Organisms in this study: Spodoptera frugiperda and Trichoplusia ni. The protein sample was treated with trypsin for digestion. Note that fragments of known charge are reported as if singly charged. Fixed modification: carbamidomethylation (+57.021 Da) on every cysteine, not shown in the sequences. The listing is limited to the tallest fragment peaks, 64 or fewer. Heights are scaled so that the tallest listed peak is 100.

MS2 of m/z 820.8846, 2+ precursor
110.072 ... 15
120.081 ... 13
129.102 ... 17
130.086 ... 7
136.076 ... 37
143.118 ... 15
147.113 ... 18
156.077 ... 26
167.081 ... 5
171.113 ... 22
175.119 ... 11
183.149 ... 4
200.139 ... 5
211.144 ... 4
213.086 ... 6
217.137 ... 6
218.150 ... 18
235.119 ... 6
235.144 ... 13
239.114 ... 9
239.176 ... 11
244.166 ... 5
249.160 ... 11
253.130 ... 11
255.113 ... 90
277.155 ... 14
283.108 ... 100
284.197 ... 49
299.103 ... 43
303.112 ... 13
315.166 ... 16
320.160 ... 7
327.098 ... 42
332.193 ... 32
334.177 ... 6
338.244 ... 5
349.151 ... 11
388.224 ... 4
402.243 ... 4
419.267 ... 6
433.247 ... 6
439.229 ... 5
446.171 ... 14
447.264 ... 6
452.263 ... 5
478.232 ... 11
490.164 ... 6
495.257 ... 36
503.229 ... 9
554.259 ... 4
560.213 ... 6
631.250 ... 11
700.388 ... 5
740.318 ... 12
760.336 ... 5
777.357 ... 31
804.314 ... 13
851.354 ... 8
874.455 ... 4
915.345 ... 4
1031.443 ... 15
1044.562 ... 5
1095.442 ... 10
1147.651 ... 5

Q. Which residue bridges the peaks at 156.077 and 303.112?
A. The gap amounts to 147.035; the matching residue is methionine (M) with oxidation at residue mass 147.035.

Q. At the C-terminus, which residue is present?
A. Histidine, H.

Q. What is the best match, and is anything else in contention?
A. GLLYVYQGEDSLM[Oxidation]H
Confidence: 99%

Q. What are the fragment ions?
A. imm H = 110.072; imm Y = 136.076; a2 = 143.118; y1 = 156.077; b2 = 171.113; y2-CH4SO = 239.114; b3 = 284.197; y2 = 303.112; YQG internal = 349.151; a4 = 419.267; y4-CH4SO = 439.229; b4 = 447.264; y4 = 503.229; y5-CH4SO = 554.259; y7-CH4SO = 740.318; y7 = 804.314; y8-NH3 = 915.345; y9-CH4SO = 1031.443; y9 = 1095.442

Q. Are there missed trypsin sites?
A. None were missed.